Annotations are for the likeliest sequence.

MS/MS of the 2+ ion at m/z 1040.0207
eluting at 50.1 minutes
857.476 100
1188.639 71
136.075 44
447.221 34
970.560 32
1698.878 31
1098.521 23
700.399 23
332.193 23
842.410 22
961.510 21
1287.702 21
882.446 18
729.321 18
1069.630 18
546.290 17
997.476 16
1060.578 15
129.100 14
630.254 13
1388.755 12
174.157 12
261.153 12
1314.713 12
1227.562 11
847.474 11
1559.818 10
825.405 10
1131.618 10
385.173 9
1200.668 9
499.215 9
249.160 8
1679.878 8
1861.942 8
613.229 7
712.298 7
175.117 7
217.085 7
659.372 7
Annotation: 175.117 y1; 700.399 y6; 847.474 y7; 961.510 y8; 1060.578 y9; 1131.618 y10; 1188.639 y11; 1287.702 y12; 1388.755 y13; 1559.818 y15; 249.160 a2; 136.075 immonium Y
Call: YINEGNTVGAVNFPEVSLR 90%
Modifications: none
Formula: C92H143N25O30
Precursor error: -7.9 ppm
Matched intensity: 33%
Neutral mass: 2078.027 Da
Order taken from the database: Y1-E4, G5-N6, P14-L18

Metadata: Enzyme: trypsin.